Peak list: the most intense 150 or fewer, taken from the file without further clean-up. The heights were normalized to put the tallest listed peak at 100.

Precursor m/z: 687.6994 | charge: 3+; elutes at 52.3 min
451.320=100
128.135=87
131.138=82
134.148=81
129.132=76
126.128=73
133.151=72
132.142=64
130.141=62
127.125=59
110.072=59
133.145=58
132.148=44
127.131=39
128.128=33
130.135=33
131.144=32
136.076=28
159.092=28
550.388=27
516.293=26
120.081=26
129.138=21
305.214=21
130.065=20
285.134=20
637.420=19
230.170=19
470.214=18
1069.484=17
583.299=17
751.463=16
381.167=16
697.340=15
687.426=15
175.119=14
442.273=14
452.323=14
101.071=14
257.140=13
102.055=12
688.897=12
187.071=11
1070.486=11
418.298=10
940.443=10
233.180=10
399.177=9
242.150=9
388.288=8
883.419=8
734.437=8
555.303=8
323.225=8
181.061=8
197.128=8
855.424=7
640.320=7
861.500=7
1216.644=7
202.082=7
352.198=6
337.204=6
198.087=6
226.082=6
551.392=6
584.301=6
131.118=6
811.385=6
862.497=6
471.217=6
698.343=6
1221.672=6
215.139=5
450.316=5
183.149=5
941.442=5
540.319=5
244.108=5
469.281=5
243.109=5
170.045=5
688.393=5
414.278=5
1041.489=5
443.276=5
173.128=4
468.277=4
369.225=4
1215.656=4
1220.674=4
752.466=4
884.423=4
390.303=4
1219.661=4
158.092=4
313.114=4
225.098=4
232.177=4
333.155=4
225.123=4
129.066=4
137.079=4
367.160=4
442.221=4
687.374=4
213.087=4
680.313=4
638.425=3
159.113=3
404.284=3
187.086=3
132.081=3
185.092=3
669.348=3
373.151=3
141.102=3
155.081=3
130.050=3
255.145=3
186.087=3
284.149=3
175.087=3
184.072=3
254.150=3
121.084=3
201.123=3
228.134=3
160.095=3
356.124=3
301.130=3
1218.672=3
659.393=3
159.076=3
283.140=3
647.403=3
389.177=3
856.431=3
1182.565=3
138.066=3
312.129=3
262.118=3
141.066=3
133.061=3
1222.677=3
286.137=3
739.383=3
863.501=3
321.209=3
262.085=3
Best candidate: HFNALGGWGELQNSVK(+304.21) (very strong, 99%)
Mass error: -0.0 ppm
Cleavages seen: 14 of 15
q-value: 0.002
Source protein: Leukotriene A-4 hydrolase (LTA4H, P09960)
Location: 340-355
Ions assigned: 101.071 immonium Q, 102.055 immonium E, 110.072 immonium H, 120.081 immonium F, 121.084 immonium F 13C, 126.128 tag reporter, 127.125 tag reporter, 127.131 tag reporter, 128.128 tag reporter, 128.135 tag reporter, 129.132 tag reporter, 129.138 tag reporter, 130.135 tag reporter, 130.141 tag reporter, 131.138 tag reporter, 131.144 tag reporter, 132.142 tag reporter, 132.148 tag reporter, 133.145 tag reporter, 133.151 tag reporter, 134.148 tag reporter, 158.092 int(NA-CO), 159.076 int(GE-CO), 159.092 immonium W, 160.095 immonium W 13C, 184.072 int(NS-H2O), 186.087 int(NA), 187.071 int(GE), 202.082 int(NS), 228.134 int(LGG), 242.150 int(LQ), 243.109 int(QN), 244.108 int(GW), 257.140 a2, 262.118 int(FN), 285.134 b2, 286.137 b2 13C, 301.130 int(GGW), 305.214 whole tag, 333.155 int(FNA), 373.151 int(WGE), 381.167 b3-H2O, 399.177 b3, 442.221 a4, 451.320 y1, 452.323 y1 13C, 470.214 b4, 471.217 b4 13C, 550.388 y2, 551.392 y2 13C, 555.303 a5, 583.299 b5, 584.301 b5 13C, 637.420 y3, 638.425 y3 13C, 640.320 b6, 669.348 a7, 680.313 b7-NH3, 697.340 b7, 698.343 b7 13C, 734.437 y4-NH3, 751.463 y4, 752.466 y4 13C, 855.424 a8, 856.431 a8 13C, 883.419 b8, 884.423 b8 13C, 940.443 b9, 941.442 b9 13C, 1041.489 a10, 1069.484 b10, 1070.486 b10 13C, 1182.565 b11

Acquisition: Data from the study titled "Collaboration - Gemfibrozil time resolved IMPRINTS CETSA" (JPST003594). Sample from Homo sapiens. Sample conditions: strain: PC3; fraction: 12. Digestion of the proteins employed trypsin. Fragmentation by HCD; spectra measured on Q Exactive.